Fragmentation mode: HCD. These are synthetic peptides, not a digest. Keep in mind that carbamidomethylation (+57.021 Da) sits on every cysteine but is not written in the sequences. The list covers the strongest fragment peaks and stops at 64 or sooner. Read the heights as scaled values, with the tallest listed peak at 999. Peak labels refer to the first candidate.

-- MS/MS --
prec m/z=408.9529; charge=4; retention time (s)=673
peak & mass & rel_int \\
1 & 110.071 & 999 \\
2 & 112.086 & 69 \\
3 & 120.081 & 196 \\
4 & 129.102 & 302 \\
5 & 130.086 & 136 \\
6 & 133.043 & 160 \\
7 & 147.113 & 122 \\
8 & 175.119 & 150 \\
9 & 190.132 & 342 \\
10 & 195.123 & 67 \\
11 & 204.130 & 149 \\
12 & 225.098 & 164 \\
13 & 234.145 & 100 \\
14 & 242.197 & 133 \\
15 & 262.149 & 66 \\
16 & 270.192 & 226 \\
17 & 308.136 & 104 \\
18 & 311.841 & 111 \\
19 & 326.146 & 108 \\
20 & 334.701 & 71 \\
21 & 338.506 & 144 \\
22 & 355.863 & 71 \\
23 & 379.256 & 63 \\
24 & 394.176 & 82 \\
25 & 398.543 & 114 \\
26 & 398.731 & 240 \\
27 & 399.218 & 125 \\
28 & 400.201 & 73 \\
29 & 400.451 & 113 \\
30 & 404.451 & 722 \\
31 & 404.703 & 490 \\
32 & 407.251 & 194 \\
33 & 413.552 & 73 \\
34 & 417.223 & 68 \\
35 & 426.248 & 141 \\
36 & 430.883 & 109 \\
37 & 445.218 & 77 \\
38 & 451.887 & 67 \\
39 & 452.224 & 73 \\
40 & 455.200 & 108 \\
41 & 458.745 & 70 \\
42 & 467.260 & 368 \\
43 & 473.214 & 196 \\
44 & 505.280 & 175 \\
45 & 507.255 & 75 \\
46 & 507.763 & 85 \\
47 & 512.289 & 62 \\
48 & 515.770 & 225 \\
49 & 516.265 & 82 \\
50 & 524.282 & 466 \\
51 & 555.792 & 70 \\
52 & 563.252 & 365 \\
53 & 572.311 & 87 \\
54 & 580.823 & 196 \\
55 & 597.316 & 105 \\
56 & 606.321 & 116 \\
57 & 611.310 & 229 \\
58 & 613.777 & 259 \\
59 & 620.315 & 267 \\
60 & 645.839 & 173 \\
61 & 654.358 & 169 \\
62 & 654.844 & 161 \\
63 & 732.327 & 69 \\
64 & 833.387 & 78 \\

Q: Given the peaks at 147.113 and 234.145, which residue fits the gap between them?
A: With a residue mass of 87.032, serine (S) matches the gap of 87.032.

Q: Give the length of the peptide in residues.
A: Number of residues: 13.

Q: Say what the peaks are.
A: H immonium at 110.071, precursor-H2O⁴⁺ at 404.451, precursor-H2O⁴⁺ iso1 at 404.703, y9²⁺ at 563.252, y1-H2O at 129.102, b10²⁺ at 620.315, y10²⁺ at 613.777, b10-H2O²⁺ at 611.310, b2 at 270.192, b3 at 407.251, C(cam) immonium at 133.043, b3²⁺ at 204.130, y1-NH3 at 130.086, a2 at 242.197, y1 at 147.113, y2 at 234.145, y3 at 394.176, b9²⁺ at 555.792, R-NH3 immonium at 112.086, b7-NH3²⁺ at 417.223, b3-H2O²⁺ at 195.123, a3 at 379.256

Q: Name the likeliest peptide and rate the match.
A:
1) RLHTGERPYECSK	confident